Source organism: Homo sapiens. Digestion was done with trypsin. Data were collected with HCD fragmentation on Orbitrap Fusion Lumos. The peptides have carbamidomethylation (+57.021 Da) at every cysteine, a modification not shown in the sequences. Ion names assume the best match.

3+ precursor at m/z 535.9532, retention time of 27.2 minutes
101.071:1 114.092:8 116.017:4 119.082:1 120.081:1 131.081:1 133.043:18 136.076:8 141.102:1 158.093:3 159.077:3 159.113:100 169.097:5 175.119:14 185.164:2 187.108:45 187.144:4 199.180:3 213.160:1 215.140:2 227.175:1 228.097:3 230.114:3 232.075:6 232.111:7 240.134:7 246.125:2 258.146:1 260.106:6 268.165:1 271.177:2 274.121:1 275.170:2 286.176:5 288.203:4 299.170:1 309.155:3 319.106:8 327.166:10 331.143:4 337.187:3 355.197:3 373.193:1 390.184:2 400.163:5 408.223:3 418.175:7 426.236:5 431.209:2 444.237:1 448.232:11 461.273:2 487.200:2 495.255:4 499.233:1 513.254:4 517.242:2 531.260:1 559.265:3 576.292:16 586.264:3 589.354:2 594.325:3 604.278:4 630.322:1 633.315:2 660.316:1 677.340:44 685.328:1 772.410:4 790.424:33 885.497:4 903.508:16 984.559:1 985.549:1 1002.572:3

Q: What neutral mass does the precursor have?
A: Using (m/z − 1.00728) × 3, the mass is 1604.838 Da.

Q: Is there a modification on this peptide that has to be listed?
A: No, none to report.

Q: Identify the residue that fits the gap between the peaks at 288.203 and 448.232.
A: For a gap of 160.029, the match is cysteine (C) with carbamidomethylation, with residue mass 160.031.

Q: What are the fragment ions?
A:
* 175.119 = y_1
* 288.203 = y_2
* 448.232 = y_3
* 576.292 = y_4
* 677.340 = y_5
* 790.424 = y_6
* 903.508 = y_7
* 1002.572 = y_8
* 187.108 = b_2
* 286.176 = b_3
* 604.278 = b_6
* 158.093 = y_1-NH3
* 271.177 = y_2-NH3
* 431.209 = y_3-NH3
* 559.265 = y_4-NH3
* 660.316 = y_5-NH3
* 772.410 = y_6-H2O
* 885.497 = y_7-H2O
* 984.559 = y_8-H2O
* 985.549 = y_8-NH3
* 169.097 = b_2-H2O
* 268.165 = b_3-H2O
* 355.197 = b_4-H2O
* 426.236 = b_5-H2O
* 586.264 = b_6-H2O
* 685.328 = b_7-H2O
* 159.113 = a_2
* 131.081 = internal SA-CO
* 159.077 = internal SA
* 185.164 = internal VL-CO
* 187.144 = internal LT-CO
* 199.180 = internal LL-CO
* 213.160 = internal VL
* 215.140 = internal LT
* 227.175 = internal LL
* 230.114 = internal TQ
* 232.075 = internal AC
* 232.111 = internal CV-CO
* 240.134 = internal VSA-H2O
* 246.125 = internal CL-CO
* 258.146 = internal VSA
* 260.106 = internal CV
* 274.121 = internal CL
* 319.106 = internal SAC
* 331.143 = internal ACV
* 373.193 = internal CVL
* 418.175 = internal VSAC
* 101.071 = imm(Q)
* 133.043 = imm(C(cam))

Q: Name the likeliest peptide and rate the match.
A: SVVSACVLLTQCLR (secure)

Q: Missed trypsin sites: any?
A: No missed cleavages.

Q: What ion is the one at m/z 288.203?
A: m/z 288.203 is due to y_2, that is, the last 2 residues (LR), charge 1+.